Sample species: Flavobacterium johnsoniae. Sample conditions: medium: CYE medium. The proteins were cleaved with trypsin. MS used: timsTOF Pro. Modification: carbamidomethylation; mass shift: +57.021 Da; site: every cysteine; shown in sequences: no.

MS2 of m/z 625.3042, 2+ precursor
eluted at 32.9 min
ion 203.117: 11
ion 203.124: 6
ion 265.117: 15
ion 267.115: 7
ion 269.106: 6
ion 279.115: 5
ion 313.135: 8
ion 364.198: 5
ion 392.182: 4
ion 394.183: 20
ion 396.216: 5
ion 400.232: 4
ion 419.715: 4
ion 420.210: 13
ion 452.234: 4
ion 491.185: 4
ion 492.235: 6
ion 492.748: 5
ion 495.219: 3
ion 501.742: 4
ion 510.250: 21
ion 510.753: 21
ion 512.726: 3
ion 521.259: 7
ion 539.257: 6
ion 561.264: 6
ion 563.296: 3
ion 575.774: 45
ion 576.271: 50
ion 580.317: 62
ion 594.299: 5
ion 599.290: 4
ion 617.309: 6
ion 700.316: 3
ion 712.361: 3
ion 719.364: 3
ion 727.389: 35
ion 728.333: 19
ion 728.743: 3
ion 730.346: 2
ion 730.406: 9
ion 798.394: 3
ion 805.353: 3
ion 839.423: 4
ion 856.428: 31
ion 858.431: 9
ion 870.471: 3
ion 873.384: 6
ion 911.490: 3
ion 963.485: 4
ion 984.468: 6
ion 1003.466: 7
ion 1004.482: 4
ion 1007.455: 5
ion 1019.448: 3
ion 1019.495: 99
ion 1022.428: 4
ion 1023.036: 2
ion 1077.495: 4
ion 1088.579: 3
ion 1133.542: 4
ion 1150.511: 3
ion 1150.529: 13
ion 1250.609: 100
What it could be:
  VMYEFYNRK	confident, 99%
Modified residues: none; Elemental formula: C58H84N14O15S; Error: -1.8 ppm; Bonds covered: 5 of 8; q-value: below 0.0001; Species: Flavobacterium johnsoniae; Measured neutral mass: 1248.594 Da; Order not shown by the fragments: Y6-K9
Peak labels: {"y7+": 1019.495, "y4+": 580.317, "y8++ isotope": 576.271, "y8++": 575.774, "y5+": 727.389, "y6+": 856.428, "y7++ isotope": 510.753, "y7++": 510.250, "b3+": 394.183, "y6-NH3++": 420.210, "y8+": 1150.529, "a2+": 203.124, "y5++": 364.198, "y3-NH3+": 400.232, "y6-H2O++": 419.715, "y7-NH3++": 501.742, "y4-NH3+": 563.296}